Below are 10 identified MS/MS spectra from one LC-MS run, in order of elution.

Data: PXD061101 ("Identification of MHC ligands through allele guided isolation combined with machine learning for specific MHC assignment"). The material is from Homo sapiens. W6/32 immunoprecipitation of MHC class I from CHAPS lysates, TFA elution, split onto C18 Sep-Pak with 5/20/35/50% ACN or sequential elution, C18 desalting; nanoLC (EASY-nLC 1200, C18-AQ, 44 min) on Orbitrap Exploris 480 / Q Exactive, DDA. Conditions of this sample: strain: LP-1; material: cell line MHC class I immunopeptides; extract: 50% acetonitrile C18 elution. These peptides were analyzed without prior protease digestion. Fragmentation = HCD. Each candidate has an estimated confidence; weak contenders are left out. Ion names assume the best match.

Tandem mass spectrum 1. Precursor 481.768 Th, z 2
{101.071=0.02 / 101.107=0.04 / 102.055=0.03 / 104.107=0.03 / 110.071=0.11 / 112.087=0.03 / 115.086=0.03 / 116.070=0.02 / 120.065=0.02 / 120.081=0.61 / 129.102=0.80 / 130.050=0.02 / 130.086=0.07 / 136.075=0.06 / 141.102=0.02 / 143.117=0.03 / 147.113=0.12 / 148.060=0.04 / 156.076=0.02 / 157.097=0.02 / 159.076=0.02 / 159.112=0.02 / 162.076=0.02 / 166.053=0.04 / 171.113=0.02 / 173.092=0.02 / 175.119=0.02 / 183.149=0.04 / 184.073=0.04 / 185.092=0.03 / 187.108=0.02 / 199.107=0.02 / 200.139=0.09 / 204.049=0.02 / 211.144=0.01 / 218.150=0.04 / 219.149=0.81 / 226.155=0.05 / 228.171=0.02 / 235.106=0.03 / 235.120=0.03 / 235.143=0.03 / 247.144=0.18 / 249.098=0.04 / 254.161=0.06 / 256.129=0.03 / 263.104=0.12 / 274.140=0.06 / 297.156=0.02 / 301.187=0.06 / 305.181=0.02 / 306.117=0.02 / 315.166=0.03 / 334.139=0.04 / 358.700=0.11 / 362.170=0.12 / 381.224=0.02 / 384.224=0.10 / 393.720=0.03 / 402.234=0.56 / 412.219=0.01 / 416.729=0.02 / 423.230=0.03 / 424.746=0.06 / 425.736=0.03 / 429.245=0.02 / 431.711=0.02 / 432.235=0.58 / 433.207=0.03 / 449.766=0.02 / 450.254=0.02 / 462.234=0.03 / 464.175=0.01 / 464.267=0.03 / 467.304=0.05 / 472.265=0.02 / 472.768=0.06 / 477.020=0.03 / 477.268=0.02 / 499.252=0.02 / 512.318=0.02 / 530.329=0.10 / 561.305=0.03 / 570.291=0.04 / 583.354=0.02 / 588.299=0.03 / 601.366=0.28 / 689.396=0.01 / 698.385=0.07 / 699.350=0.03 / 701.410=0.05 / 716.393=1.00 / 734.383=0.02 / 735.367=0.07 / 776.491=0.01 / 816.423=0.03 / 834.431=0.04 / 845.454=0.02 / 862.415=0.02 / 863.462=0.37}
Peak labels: 147.11 -> y1 | 218.15 -> y2 | 305.18 -> y3 | 402.23 -> y4 | 530.33 -> y5 | 601.37 -> y6 | 301.19 -> y6^2 | 716.39 -> y7 | 358.70 -> y7^2 | 863.46 -> y8 | 432.24 -> y8^2 | 247.14 -> b2 | 362.17 -> b3 | 433.21 -> b4 | 561.31 -> b5 | 816.42 -> b8 | 129.10 -> y1-H2O | 130.09 -> y1-NH3 | 200.14 -> y2-H2O | 384.22 -> y4-H2O | 512.32 -> y5-H2O | 583.35 -> y6-H2O | 698.39 -> y7-H2O | 845.45 -> y8-H2O | 423.23 -> y8-H2O^2 | 219.15 -> a2 | 472.77 -> precursor-H2O^2 | 157.10 -> int(PS-CO) | 159.08 -> int(SA) | 185.09 -> int(PS) | 226.16 -> int(KP) | 235.11 -> int(FD-CO) | 256.13 -> int(PSA) | 263.10 -> int(FD) | 315.17 -> int(DAK) | 334.14 -> int(FDA) | 412.22 -> int(DAKP) | 462.23 -> int(FDAK) | 101.11 -> imm K | 120.08 -> imm F
First choice: VFDAKPSAK
Match probability: 99%
Mods: none
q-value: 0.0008
Protein match: Heterogeneous nuclear ribonucleoprotein L-like (HNRNPLL, Q8WVV9)
Species: Homo sapiens
Order not shown by the fragments: none

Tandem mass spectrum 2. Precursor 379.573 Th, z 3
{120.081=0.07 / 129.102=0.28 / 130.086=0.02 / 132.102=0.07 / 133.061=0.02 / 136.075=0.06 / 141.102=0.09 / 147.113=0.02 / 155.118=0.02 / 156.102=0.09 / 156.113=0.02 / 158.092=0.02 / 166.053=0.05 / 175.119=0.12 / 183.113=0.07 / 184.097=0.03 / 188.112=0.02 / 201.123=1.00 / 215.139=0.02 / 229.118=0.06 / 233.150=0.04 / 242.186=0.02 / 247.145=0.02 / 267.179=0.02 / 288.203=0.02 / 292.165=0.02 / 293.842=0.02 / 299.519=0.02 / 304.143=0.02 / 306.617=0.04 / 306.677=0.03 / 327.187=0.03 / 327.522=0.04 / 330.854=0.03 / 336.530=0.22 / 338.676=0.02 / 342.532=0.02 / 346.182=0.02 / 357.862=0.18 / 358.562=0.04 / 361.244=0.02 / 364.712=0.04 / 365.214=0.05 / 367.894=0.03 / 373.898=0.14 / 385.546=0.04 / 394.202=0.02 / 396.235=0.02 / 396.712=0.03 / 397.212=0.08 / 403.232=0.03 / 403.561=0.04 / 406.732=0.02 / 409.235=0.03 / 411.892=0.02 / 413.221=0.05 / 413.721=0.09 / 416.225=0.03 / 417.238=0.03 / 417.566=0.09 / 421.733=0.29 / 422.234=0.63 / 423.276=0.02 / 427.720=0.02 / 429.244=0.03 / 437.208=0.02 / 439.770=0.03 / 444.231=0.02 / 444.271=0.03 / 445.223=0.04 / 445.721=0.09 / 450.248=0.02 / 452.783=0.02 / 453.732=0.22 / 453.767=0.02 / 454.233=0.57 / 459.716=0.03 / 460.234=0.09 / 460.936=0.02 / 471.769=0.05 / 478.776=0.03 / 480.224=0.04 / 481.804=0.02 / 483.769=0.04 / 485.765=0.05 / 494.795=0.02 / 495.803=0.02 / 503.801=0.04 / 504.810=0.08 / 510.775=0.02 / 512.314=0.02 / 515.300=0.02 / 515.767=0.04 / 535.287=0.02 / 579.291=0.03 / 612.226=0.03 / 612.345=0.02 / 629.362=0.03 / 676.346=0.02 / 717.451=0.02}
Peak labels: 132.10 -> y1 | 233.15 -> y2 | 361.24 -> y3 | 717.45 -> y6 | 423.28 -> y7^2 | 504.81 -> y8^2 | 292.17 -> b2 | 535.29 -> b4 | 452.78 -> b7^2 | 215.14 -> y2-H2O | 495.80 -> y8-H2O^2 | 403.23 -> b3-NH3 | 444.27 -> b7-NH3^2 | 494.80 -> b8-NH3^2 | 373.90 -> precursor-NH3^3 | 136.08 -> imm Y
First choice: KYKDKIKTL
Match probability: 90%
Mods: none
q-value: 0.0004
Protein match: Transport and Golgi organization protein 1 homolog (MIA3, Q5JRA6)
Species: Homo sapiens
Order not shown by the fragments: K5-I6

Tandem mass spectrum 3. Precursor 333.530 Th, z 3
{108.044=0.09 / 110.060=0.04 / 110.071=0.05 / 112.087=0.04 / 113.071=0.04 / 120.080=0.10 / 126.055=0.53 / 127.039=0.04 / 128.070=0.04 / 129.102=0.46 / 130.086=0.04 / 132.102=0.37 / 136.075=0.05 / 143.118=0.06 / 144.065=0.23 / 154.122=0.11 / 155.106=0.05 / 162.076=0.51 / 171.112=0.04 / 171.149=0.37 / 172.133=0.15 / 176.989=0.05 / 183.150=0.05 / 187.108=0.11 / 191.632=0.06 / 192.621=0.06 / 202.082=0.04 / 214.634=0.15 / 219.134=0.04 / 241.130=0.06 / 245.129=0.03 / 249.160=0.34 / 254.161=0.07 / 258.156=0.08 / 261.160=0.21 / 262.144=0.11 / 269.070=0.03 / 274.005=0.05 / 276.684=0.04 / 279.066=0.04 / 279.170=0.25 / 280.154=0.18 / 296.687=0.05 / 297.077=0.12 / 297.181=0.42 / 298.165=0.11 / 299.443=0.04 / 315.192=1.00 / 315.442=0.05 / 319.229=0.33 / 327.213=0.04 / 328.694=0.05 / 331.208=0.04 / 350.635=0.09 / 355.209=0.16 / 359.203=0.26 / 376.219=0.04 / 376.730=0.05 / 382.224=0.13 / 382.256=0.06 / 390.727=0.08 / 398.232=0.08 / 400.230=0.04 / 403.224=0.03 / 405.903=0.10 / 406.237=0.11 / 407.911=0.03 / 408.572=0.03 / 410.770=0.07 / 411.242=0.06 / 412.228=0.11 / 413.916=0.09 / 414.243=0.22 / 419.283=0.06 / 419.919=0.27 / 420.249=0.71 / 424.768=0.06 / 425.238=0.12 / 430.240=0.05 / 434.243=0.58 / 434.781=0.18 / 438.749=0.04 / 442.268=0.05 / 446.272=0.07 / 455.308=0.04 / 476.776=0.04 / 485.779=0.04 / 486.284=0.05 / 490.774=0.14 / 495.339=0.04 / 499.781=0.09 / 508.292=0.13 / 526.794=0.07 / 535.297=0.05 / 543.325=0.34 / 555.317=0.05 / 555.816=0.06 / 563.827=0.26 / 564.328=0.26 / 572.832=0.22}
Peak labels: 132.10 -> y1 | 219.13 -> y2 | 446.27 -> y4 | 543.33 -> y5 | 258.16 -> b2 | 359.20 -> b3 | 355.21 -> b6^2 | 390.73 -> b7^2 | 434.24 -> b8^2 | 214.63 -> y4-H2O^2 | 241.13 -> b2-NH3 | 535.30 -> b5-H2O | 425.24 -> b8-H2O^2 | 331.21 -> a3 | 112.09 -> imm R-NH3
First choice: TRTPPRASL
Match probability: 99%
Mods: none
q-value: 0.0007
Order not shown by the fragments: T1-R2

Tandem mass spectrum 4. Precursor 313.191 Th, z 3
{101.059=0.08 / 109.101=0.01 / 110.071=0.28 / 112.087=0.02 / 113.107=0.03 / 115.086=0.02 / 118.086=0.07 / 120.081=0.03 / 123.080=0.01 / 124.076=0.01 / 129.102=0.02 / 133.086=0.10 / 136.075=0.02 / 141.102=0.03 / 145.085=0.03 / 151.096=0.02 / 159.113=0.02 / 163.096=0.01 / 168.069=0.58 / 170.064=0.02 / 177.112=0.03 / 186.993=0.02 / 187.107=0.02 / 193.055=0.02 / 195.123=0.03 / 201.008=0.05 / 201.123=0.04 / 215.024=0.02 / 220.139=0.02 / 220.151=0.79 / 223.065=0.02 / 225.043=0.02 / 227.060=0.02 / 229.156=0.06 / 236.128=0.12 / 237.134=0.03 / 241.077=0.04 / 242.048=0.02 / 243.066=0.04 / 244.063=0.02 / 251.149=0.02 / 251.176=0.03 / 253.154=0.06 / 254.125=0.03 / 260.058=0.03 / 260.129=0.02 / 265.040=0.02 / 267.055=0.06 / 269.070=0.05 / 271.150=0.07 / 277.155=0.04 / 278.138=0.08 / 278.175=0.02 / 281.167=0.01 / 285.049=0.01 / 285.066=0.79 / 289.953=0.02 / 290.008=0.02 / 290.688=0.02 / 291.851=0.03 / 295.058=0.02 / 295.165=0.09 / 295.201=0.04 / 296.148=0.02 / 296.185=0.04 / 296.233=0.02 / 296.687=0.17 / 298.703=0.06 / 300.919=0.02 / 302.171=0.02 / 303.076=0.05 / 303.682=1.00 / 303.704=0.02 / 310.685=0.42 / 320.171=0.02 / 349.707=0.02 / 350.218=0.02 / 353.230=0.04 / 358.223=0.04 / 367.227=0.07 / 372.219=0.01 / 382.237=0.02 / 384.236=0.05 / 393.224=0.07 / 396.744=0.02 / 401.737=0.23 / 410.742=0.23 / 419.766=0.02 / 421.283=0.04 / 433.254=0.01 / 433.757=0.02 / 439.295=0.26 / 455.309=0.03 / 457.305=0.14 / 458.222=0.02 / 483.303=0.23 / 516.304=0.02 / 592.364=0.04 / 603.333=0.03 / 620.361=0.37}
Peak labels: 118.09 -> y1 | 271.15 -> b2 | 384.24 -> b3 | 483.30 -> b4 | 620.36 -> b5 | 310.69 -> b5^2 | 367.23 -> b6^2 | 410.74 -> b7^2 | 187.11 -> y2-H2O | 254.13 -> b2-NH3 | 603.33 -> b5-NH3 | 302.17 -> b5-NH3^2 | 358.22 -> b6-H2O^2 | 401.74 -> b7-H2O^2 | 455.31 -> a4 | 592.36 -> a5 | 350.22 -> int(IVH) | 110.07 -> imm H | 112.09 -> imm R-NH3
First choice: NRIVHISV
Match probability: 99%
Mods: none
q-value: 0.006
Protein match: E3 ubiquitin-protein ligase UBR3 (UBR3, Q6ZT12)
Species: Homo sapiens
Order not shown by the fragments: N1-R2

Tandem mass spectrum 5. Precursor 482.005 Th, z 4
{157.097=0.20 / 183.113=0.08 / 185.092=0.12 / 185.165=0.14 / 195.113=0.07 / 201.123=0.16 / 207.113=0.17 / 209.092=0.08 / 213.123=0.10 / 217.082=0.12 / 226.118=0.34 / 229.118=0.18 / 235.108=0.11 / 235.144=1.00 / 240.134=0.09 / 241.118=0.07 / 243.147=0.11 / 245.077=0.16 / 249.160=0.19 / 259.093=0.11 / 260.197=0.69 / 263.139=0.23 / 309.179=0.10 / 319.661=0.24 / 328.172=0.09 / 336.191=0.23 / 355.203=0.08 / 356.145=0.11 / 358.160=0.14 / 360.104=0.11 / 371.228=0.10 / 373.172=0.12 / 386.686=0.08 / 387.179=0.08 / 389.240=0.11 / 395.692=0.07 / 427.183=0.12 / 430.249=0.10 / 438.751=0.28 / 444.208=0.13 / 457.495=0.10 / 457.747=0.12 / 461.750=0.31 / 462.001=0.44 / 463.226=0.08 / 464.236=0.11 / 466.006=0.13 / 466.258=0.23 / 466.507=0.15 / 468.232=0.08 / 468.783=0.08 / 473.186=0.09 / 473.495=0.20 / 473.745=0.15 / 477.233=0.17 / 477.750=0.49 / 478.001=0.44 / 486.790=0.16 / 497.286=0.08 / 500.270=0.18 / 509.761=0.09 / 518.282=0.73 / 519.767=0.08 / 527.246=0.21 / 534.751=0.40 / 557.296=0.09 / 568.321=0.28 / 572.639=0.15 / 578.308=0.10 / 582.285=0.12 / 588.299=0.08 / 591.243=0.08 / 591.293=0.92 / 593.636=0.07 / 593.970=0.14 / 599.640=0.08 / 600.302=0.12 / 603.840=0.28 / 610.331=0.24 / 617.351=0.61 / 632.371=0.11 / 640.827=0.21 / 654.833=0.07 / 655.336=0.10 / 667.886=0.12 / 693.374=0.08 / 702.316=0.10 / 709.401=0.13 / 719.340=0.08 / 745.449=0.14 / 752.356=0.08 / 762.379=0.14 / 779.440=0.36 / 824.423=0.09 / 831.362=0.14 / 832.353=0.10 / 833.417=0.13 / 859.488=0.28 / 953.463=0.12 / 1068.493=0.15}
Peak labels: 260.20 -> y2 | 389.24 -> y3 | 518.28 -> y4 | 617.35 -> y5 | 309.18 -> y5^2 | 745.45 -> y6 | 859.49 -> y7 | 430.25 -> y7^2 | 486.79 -> y8^2 | 568.32 -> y9^2 | 603.84 -> y10^2 | 667.89 -> y11^2 | 599.64 -> y15^3 | 373.17 -> b3 | 444.21 -> b4 | 591.24 -> b5 | 719.34 -> b6 | 395.69 -> b7^2 | 654.83 -> b11^2 | 833.42 -> b14^2 | 593.64 -> b15^3 | 371.23 -> y3-H2O | 500.27 -> y4-H2O | 240.13 -> b2-H2O | 241.12 -> b2-NH3 | 356.15 -> b3-NH3 | 427.18 -> b4-NH3 | 527.25 -> b5-CH4SO | 655.34 -> b6-CH4SO | 702.32 -> b6-NH3 | 386.69 -> b7-H2O^2 | 387.18 -> b7-NH3^2 | 466.01 -> precursor-CH4SO^4 | 477.75 -> precursor-NH3^4 | 358.16 -> int(VEE) | 466.26 -> precursor-CH4SO^4+i | 466.51 -> precursor-CH4SO^4+2i | 478.00 -> precursor-NH3^4+i | 593.97 -> b15^3+i
First choice: KEDAM[Oxidation]KAYINKVEELK
Match probability: 99%
Mods: oxidation on M5
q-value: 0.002
Protein match: Acyl-CoA-binding protein (DBI, P07108)
Species: Homo sapiens
Order not shown by the fragments: E2-D3

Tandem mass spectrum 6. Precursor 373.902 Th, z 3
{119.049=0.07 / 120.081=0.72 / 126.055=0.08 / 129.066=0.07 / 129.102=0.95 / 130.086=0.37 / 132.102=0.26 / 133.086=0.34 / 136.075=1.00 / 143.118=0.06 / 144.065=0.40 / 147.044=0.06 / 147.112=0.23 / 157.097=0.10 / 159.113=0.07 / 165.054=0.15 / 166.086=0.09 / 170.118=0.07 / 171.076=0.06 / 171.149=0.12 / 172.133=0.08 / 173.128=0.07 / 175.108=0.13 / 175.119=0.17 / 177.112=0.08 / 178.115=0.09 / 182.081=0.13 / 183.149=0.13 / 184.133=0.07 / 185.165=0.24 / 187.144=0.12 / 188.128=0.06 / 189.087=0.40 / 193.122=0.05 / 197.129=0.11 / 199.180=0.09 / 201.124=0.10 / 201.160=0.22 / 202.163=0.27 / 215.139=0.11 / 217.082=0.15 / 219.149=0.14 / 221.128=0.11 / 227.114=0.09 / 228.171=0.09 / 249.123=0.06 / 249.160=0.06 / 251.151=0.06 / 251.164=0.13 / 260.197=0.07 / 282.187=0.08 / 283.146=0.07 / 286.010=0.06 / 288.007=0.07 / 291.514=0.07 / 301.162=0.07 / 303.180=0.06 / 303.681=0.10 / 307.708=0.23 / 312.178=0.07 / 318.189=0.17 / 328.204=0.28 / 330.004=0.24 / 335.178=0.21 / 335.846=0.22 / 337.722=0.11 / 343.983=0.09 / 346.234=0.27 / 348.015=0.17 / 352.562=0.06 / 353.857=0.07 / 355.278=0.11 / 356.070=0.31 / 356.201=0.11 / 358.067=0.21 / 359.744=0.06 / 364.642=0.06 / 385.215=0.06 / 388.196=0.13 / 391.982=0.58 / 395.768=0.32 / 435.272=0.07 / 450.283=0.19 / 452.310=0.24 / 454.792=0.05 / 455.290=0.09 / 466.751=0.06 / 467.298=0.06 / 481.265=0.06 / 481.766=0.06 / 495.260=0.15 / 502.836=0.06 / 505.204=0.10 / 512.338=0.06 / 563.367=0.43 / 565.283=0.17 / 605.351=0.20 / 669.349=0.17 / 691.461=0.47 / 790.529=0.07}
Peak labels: 147.11 -> y1 | 450.28 -> y3 | 563.37 -> y4 | 282.19 -> y4^2 | 691.46 -> y5 | 346.23 -> y5^2 | 790.53 -> y6 | 395.77 -> y6^2 | 452.31 -> y7^2 | 502.84 -> y8^2 | 217.08 -> b2 | 129.10 -> y1-H2O | 130.09 -> y1-NH3 | 337.72 -> y5-NH3^2 | 189.09 -> a2 | 120.08 -> imm F
First choice: DTLVKIFRK
Match probability: 99%
Mods: none
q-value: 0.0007
Protein match: Zinc finger SWIM domain-containing protein 6 (ZSWIM6, Q9HCJ5)
Species: Homo sapiens
Order not shown by the fragments: F7-R8

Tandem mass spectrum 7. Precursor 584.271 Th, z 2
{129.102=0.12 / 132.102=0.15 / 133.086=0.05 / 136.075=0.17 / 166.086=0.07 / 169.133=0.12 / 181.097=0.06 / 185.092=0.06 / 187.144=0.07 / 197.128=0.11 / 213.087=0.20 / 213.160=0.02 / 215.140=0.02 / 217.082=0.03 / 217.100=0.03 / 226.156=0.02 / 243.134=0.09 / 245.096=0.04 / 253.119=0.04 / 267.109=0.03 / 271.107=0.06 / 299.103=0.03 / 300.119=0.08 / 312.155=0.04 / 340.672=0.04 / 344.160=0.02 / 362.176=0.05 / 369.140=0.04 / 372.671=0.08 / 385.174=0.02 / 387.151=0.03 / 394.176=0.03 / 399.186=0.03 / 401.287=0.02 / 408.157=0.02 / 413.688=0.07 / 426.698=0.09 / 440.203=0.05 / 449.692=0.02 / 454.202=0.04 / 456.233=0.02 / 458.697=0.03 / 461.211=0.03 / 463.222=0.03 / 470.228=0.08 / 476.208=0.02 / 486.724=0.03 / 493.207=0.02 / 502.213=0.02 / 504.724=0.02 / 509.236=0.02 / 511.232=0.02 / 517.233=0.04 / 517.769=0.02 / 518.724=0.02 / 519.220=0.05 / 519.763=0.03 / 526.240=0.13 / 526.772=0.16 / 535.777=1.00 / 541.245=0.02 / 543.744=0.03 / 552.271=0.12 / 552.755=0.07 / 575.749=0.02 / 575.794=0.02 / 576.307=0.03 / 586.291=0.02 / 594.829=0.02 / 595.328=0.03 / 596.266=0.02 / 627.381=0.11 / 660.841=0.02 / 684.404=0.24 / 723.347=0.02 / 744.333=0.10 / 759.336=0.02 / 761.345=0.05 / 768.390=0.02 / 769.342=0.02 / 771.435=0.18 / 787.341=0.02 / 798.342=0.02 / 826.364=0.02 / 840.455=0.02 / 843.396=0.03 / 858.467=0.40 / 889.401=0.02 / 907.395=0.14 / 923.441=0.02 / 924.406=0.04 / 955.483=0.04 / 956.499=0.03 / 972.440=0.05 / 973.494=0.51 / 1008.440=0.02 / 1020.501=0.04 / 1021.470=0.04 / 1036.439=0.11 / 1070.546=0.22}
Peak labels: 132.10 -> y1 | 923.44 -> y7 | 1020.50 -> y8 | 245.10 -> b2 | 744.33 -> b6 | 372.67 -> b6^2 | 907.40 -> b7 | 454.20 -> b7^2 | 1036.44 -> b8 | 518.72 -> b8^2 | 243.13 -> y2-H2O | 181.10 -> b2-CH4SO | 843.40 -> b7-CH4SO | 972.44 -> b8-CH4SO | 217.10 -> a2 | 1008.44 -> a8 | 552.27 -> precursor-CH4SO^2 | 136.08 -> imm Y
First choice: M[Oxidation]PLRDDYEI
Match probability: 90%
Mods: oxidation on M1
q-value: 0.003
Protein match: Transcriptional adapter 2-beta (TADA2B, Q86TJ2)
Species: Homo sapiens
Order not shown by the fragments: L3-D6

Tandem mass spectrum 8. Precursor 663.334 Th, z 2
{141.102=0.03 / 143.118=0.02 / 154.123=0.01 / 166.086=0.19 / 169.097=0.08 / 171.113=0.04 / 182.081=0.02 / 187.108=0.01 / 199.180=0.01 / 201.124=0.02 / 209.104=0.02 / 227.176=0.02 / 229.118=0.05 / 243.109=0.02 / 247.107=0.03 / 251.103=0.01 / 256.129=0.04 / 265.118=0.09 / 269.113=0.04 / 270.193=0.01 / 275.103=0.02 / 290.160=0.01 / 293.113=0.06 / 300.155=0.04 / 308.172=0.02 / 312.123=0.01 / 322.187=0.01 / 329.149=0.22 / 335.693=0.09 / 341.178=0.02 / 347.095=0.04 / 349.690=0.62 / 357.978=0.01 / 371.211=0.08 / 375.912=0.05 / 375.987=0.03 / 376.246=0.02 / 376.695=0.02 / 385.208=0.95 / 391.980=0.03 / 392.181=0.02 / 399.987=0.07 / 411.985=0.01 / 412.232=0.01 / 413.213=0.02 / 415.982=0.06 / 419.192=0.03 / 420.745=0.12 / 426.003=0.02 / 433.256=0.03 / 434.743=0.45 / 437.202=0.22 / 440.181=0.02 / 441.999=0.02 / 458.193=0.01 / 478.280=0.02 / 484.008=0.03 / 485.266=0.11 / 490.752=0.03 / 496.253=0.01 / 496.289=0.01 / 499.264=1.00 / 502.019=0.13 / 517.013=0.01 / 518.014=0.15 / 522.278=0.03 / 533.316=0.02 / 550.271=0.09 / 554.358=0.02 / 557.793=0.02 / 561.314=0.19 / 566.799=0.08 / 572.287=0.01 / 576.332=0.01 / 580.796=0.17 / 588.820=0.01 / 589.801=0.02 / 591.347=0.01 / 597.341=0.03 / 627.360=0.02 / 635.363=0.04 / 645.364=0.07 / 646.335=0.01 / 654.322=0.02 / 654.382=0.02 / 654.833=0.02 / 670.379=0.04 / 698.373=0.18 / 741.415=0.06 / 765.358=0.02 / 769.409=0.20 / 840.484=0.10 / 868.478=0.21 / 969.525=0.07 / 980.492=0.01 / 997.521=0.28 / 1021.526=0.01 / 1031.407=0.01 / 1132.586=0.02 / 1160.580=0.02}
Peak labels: 166.09 -> y1 | 329.15 -> y2 | 458.19 -> y3 | 765.36 -> y6 | 270.19 -> b2 | 433.26 -> b3 | 561.31 -> b4 | 698.37 -> b5 | 349.69 -> b5^2 | 769.41 -> b6 | 385.21 -> b6^2 | 868.48 -> b7 | 434.74 -> b7^2 | 997.52 -> b8 | 499.26 -> b8^2 | 1160.58 -> b9 | 580.80 -> b9^2 | 440.18 -> y3-H2O | 341.18 -> b5-NH3^2 | 376.70 -> b6-NH3^2 | 980.49 -> b8-NH3 | 490.75 -> b8-NH3^2 | 572.29 -> b9-NH3^2 | 533.32 -> a4 | 670.38 -> a5 | 741.42 -> a6 | 840.48 -> a7 | 969.53 -> a8 | 1132.59 -> a9 | 143.12 -> int(AV-CO) | 171.11 -> int(AV) | 201.12 -> int(VE-CO) | 209.10 -> int(HA) | 229.12 -> int(VE) | 265.12 -> int(EY-CO) | 275.10 -> int(EY-H2O) | 293.11 -> int(EY) | 300.16 -> int(AVE) | 308.17 -> int(HAV) | 392.18 -> int(VEY)
First choice: RLYQHAVEYF
Match probability: 99%
Mods: none
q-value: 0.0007
Protein match: Vacuolar protein sorting-associated protein 4A (VPS4A, Q9UN37)
Species: Homo sapiens
Order not shown by the fragments: R1-L2

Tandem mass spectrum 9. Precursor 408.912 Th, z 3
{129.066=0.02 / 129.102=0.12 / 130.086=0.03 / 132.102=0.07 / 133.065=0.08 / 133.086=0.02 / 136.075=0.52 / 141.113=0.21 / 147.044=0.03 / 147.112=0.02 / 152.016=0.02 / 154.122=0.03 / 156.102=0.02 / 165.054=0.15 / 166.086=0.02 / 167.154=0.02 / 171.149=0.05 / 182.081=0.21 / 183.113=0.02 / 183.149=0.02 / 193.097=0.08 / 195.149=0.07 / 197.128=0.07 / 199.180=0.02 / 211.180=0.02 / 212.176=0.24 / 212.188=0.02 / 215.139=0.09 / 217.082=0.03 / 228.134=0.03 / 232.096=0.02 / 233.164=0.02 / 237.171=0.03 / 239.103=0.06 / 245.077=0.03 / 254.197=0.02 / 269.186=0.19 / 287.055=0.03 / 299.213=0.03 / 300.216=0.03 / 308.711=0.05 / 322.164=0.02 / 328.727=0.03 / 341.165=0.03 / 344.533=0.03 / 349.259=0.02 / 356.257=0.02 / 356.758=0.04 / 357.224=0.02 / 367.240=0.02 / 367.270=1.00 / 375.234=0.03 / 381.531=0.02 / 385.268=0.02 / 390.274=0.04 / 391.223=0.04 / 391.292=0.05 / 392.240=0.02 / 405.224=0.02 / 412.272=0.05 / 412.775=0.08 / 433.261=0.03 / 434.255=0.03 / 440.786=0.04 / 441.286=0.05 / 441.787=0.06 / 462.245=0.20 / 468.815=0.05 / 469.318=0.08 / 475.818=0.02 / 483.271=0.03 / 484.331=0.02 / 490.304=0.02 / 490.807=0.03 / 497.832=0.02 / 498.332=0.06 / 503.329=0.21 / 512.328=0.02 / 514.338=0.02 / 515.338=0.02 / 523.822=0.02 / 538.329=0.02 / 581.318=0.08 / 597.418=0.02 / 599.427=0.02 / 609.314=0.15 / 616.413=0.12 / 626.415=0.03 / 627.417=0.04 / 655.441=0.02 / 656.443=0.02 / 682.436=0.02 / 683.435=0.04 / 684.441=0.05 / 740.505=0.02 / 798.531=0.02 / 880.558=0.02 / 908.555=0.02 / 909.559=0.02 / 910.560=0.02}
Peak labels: 147.11 -> y1 | 503.33 -> y4 | 616.41 -> y5 | 308.71 -> y5^2 | 405.22 -> b3 | 462.25 -> b4 | 609.31 -> b5 | 483.27 -> b8^2 | 129.10 -> y1-H2O | 130.09 -> y1-NH3 | 581.32 -> a5
First choice: RTFGFLSRLK
Match probability: 90%
Mods: none
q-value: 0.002
Protein match: Transmembrane protein 186 (TMEM186, Q96B77)
Species: Homo sapiens
Order not shown by the fragments: R1-F3, S7-R8

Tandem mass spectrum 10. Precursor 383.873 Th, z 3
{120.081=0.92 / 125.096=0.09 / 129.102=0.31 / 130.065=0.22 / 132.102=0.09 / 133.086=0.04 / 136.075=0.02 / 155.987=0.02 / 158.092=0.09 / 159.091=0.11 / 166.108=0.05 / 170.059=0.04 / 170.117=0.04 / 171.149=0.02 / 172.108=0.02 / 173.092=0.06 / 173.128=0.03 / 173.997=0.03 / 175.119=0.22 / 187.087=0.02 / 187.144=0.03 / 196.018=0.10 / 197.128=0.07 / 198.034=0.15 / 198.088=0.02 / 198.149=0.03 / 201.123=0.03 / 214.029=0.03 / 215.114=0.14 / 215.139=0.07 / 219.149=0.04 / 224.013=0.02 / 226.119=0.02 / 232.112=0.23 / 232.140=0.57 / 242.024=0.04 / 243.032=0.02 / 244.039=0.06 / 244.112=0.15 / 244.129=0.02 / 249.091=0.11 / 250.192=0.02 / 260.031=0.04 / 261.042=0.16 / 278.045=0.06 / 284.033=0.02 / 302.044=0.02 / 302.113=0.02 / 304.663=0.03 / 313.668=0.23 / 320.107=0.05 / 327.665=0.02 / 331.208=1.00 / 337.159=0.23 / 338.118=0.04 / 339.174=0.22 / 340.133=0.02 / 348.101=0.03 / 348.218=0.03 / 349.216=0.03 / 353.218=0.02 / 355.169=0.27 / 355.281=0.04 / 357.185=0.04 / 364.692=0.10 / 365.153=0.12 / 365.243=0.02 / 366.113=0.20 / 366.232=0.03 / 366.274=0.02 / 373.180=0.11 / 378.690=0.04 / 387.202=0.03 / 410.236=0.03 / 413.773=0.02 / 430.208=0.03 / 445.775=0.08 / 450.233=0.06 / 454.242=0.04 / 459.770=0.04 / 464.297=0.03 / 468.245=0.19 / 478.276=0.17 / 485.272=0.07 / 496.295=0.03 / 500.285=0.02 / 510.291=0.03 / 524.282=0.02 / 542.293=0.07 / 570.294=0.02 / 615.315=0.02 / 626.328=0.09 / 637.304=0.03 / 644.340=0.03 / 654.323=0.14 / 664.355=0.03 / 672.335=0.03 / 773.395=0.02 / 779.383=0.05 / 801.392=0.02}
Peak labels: 175.12 -> y1 | 232.14 -> y2 | 331.21 -> y3 | 166.11 -> y3^2 | 478.28 -> y4 | 664.36 -> y5 | 779.38 -> y6 | 454.24 -> y7^2 | 672.34 -> b5 | 158.09 -> y1-NH3 | 215.11 -> y2-NH3 | 353.22 -> b3-H2O | 468.25 -> b4-H2O | 654.32 -> b5-H2O | 327.67 -> b5-H2O^2 | 801.39 -> b6-H2O | 215.14 -> a2 | 644.34 -> a5 | 244.13 -> int(KD) | 302.11 -> int(DW) | 430.21 -> int(KDW) | 120.08 -> imm F | 159.09 -> imm W
First choice: ELKDWFVGR
Match probability: 99%
Mods: none
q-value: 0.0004
Protein match: Carboxypeptidase E (CPE, P16870)
Species: Homo sapiens
Order not shown by the fragments: E1-L2